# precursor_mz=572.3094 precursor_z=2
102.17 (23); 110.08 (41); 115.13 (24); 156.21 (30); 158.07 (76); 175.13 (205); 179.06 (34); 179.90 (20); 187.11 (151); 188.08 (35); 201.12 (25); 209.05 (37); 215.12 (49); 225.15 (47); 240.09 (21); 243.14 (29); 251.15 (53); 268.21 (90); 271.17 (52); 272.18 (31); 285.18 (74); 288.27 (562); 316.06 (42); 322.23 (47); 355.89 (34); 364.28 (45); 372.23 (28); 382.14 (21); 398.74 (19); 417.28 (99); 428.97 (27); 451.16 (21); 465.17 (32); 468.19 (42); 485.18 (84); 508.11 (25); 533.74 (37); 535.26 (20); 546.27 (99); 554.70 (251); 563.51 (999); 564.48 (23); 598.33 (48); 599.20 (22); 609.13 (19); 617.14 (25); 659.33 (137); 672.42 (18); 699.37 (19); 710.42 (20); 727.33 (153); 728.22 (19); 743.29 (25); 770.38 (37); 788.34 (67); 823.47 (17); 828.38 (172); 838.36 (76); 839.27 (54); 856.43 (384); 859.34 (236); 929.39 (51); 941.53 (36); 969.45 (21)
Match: QRAELEELR
How sure: 99%
Lower-ranked matches: none in contention
Modifications: none; Chemical formula: C47H82N16O17; Error: -0.1 ppm; Share of listed intensity explained: 71%; Cleavages seen: 7 of 8; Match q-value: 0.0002; Precursor neutral mass: 1142.604 Da; Stretches of unproven order: Q1-R2
Assigned peaks:
ion	m/z
precursor-H2O 2+	563.51
y2	288.27
b7	856.43
y7	859.34
y1	175.13
a7	828.38
b6	727.33
y5	659.33
y4	546.27
y3	417.28
b2-NH3	268.21
b4	485.18
b7-H2O	838.36
y1-NH3	158.07
b2	285.18
y6	788.34
y2-NH3	271.17
b5	598.33
b4-NH3	468.19
y6-H2O	770.38
a8	941.53
b5 M+1	599.20
b8	969.45
b6-NH3	710.42
b6 M+1	728.22

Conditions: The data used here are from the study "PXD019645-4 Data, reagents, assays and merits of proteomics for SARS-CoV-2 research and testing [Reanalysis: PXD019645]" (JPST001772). Digestion: trypsin. The measurements were made on Orbitrap Fusion Lumos. The fragment scans are low resolution (about ±0.5 m/z).